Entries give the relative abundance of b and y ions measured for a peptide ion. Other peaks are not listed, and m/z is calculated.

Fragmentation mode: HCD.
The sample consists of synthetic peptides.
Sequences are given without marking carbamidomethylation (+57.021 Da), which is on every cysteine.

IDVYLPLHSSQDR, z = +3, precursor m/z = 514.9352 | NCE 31
175.119	13	y1
229.118	33	b2
290.146	1	y2
328.187	6	b3
365.167	30	y6^2+
418.204	1	y3
421.709	6	y7^2+
470.236	100	y8^2+
491.250	4	b4
505.237	6	y4
526.778	35	y9^2+
592.269	25	y5
608.309	16	y10^2+
657.844	15	y11^2+
715.357	19	y12^2+
729.327	24	y6
842.411	10	y7
939.464	78	y8
1052.548	7	y9
1215.612	2	y10

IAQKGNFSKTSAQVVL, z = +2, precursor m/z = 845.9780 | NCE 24
185.128	5	b2
231.170	3	y2
313.187	10	b3
498.303	3	b5
612.346	7	b6
617.333	3	b12^2+
625.841	4	y12^2+
681.362	30	b13^2+
689.888	4	y13^2+
717.414	9	y7
730.896	100	b14^2+
753.917	9	y14^2+
759.415	9	b7
780.431	96	b15^2+
789.436	6	y15^2+
932.541	3	y9
974.542	6	b9
1075.589	3	b10
1193.652	4	y11
1233.659	7	b12
1250.674	11	y12
1361.717	5	b13

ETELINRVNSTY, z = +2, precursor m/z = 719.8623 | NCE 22
182.081	36	y1
231.098	16	b2
283.129	56	y2
360.140	37	b3
370.161	25	y3
427.212	8	y7^2+
473.224	36	b4
484.204	19	y4
535.285	11	b9^2+
540.296	5	y9^2+
578.801	15	b10^2+
583.272	10	y5
586.308	22	b5
604.817	10	y10^2+
629.325	17	b11^2+
655.341	6	y11^2+
700.351	4	b6
739.373	17	y6
853.416	100	y7
856.452	17	b7
955.521	60	b8
966.500	74	y8
1069.564	46	b9
1079.584	34	y9
1156.596	34	b10
1208.627	22	y10
1257.643	12	b11

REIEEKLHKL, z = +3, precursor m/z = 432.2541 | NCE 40
132.102	23	y1
199.132	2	y3^2+
260.197	44	y2
286.151	100	b2
319.721	2	y5^2+
397.256	33	y3
399.235	73	b3
449.753	6	b7^2+
510.340	6	y4
518.283	15	b8^2+
528.278	81	b4
582.330	2	b9^2+
638.435	3	y5
657.320	42	b5
785.415	38	b6
898.499	7	b7

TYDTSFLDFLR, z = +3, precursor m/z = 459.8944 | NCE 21
175.119	4	y1
218.139	4	y3^2+
265.118	5	b2
275.653	5	y4^2+
288.203	8	y2
332.195	18	y5^2+
405.729	2	y6^2+
435.271	31	y3
550.298	100	y4
568.225	7	b5
663.382	28	y5
715.293	33	b6

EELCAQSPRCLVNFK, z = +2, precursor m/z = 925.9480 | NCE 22
294.181	72	y2
408.224	88	y3
532.207	21	b4
740.363	64	y12^2+
779.361	34	b13^2+
796.905	100	y13^2+
818.335	23	b7
852.895	68	b14^2+
861.427	43	y14^2+
1033.561	51	y8
1120.593	60	y9
1443.672	90	b12
1557.715	60	b13

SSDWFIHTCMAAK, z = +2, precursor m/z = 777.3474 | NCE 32
147.113	37	y1
175.071	9	b2
218.150	28	y2
289.187	21	y3
290.098	34	b3
409.686	7	y7^2+
420.228	10	y4
466.228	7	y8^2+
476.178	26	b4
539.762	10	y9^2+
580.258	26	y5
623.246	22	b5
632.802	18	y10^2+
681.306	57	y6
690.315	12	y11^2+
733.831	7	y12^2+
736.330	5	b6
818.365	100	y7
873.389	12	b7
931.449	63	y8
974.437	6	b8
1078.517	52	y9
1134.467	10	b9
1264.597	12	y10
1336.545	10	b11
1379.624	6	y11
1407.582	5	b12

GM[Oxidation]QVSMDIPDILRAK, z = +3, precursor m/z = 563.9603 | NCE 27
147.113	1	y1
205.064	31	b2
300.713	3	y5^2+
333.123	25	b3
374.251	4	y3
406.753	67	y7^2+
432.191	14	b4
463.295	19	y8^2+
487.335	6	y4
519.223	1	b5
520.809	8	y9^2+
586.329	11	y10^2+
600.419	10	y5
629.845	78	y11^2+
679.379	43	y12^2+
715.446	11	y6
743.408	79	y13^2+
765.291	11	b7
812.499	100	y7
878.375	2	b8
925.583	7	y8
1040.610	5	y9
1171.650	2	y10
1258.682	8	y11

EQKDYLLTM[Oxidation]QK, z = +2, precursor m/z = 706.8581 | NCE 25
147.113	14	y1
258.108	38	b2
275.171	19	y2
386.203	5	b3
422.207	30	y3
501.230	19	b4
523.254	84	y4
578.308	100	y9^2+
636.339	82	y5
642.337	54	y10^2+
664.294	15	b5
749.423	52	y6
777.378	15	b6
890.462	12	b7
912.486	61	y7
991.509	5	b8
1027.513	84	y8
1138.545	4	b9
1155.608	46	y9
1266.604	6	b10

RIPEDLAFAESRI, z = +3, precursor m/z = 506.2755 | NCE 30
132.102	16	y1
270.192	7	b2
288.161	4	y5^2+
288.203	3	y2
306.161	4	b5^2+
361.695	15	y6^2+
362.703	10	b6^2+
375.235	33	y3
397.214	4	y7^2+
398.222	6	b7^2+
471.756	3	b8^2+
496.288	5	b4
504.278	59	y4
575.315	84	y5
611.315	100	b5
693.362	5	b12^2+
722.383	80	y6
724.399	63	b6
793.420	23	y7
795.436	86	b7
942.504	6	b8

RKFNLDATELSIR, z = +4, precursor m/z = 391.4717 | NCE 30
175.119	29	y1
188.121	2	y3^2+
244.663	2	y4^2+
288.203	16	y2
330.203	2	b5^2+
375.235	100	y3
387.716	21	b6^2+
423.235	8	b7^2+
473.759	5	b8^2+
488.319	40	y4
546.315	5	b4
617.362	9	y5
659.399	5	b5
774.426	7	b6
845.463	4	b7

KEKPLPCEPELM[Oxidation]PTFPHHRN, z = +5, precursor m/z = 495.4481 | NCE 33
133.061	5	y1
213.614	5	y3^2+
242.150	1	b4^2+
258.145	3	b2
282.143	17	y4^2+
289.162	9	y2
298.692	2	b5^2+
328.172	17	b8^3+
330.670	28	y5^2+
335.839	8	y8^3+
347.218	1	b6^2+
384.850	2	y9^3+
386.240	6	b3
403.538	1	b10^3+
404.204	19	y6^2+
422.545	1	y10^3+
426.221	20	y3
427.234	9	b7^2+
441.232	1	b11^3+
454.728	13	y7^2+
490.244	1	b12^3+
491.755	33	b8^2+
503.254	100	y8^2+
540.281	12	b9^2+
556.277	2	b14^3+
563.280	8	y4
576.772	5	y9^2+
596.377	10	b5
604.803	48	b10^2+
605.300	39	b15^3+
633.314	1	y10^2+
660.332	42	y5
661.345	35	b11^2+
807.401	8	y6
853.460	1	b7
908.449	5	y7
982.503	6	b8
1005.501	2	y8
1208.598	2	b10

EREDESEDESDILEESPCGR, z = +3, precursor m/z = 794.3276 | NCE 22
175.119	3	y1
232.140	7	y2
245.116	10	y4^2+
288.632	2	y5^2+
392.171	2	y3
417.674	4	y7^2+
474.216	19	y8^2+
489.224	87	y4
530.221	2	b4
530.758	8	y9^2+
560.207	12	b9^2+
576.256	80	y5
603.723	2	b10^2+
631.788	2	y11^2+
659.263	5	b5
661.237	77	b11^2+
696.309	2	y12^2+
705.298	79	y6
717.779	63	b12^2+
746.295	4	b6
774.321	46	b13^2+
818.344	3	y14^2+
834.341	100	y7
838.842	39	b14^2+
875.338	7	b7
903.363	27	b15^2+
946.879	18	b16^2+
947.425	69	y8
990.365	7	b8
1060.509	7	y9
1119.407	8	b9
1175.536	3	y10
1206.439	4	b10
1262.568	3	y11
1321.466	37	b11
1434.550	25	b12
1547.634	8	b13